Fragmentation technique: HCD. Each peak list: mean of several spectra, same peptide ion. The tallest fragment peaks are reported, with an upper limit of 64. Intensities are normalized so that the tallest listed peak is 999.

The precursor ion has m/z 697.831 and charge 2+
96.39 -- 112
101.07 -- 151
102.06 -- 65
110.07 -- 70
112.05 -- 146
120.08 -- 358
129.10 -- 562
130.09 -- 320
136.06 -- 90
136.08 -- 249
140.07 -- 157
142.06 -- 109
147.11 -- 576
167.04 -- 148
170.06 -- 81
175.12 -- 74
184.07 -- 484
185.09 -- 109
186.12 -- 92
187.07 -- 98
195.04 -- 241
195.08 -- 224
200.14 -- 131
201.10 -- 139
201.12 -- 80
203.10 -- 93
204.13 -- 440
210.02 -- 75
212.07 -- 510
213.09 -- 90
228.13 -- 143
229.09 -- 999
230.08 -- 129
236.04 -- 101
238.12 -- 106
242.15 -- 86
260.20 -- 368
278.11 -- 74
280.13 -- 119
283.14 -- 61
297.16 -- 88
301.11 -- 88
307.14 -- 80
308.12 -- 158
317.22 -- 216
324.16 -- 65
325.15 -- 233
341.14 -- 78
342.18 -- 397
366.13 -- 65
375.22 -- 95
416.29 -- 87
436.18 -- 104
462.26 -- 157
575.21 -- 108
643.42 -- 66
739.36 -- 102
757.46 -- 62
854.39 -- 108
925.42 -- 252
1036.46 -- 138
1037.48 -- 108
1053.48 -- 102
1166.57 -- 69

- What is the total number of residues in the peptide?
  Residue count: 12.

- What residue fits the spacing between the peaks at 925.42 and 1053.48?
  gap=128.06; residue=glutamine (Q); residue mass=128.06

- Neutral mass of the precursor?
  1393.647 Da, from (m/z − 1.00728) × 2.

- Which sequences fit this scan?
  NNLQADNYSDIK
Confidence: very high, 99%
Alternative assignments: -

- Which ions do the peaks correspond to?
  101.07 immonium Q; 129.10 y1-18; 130.09 y1-17; 136.08 immonium Y; 147.11 y1; 187.07 AD internal; 200.14 NL-28 internal; 201.10 a2; 212.07 b2-17; 228.13 NL internal; 229.09 b2; 230.08 DN internal; 242.15 LQ internal; 260.20 y2; 278.11 NY internal; 301.11 ADN internal; 324.16 b3-18; 325.15 b3-17; 342.18 b3; 366.13 YSD internal; 375.22 y3; 462.26 y4; 739.36 y6; 854.39 y7; 925.42 y8; 1036.46 y9-17; 1037.48 y9-17 M+1; 1053.48 y9; 1166.57 y10

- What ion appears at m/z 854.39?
  Ion: y7. m/z: 854.39. Corresponds to the last 7 residues (DNYSDIK), charge 1+.

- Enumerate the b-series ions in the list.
  b2 and b3.

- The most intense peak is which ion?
  Peak at m/z 229.09, assigned b2: the first 2 residues (NN), charge 1+.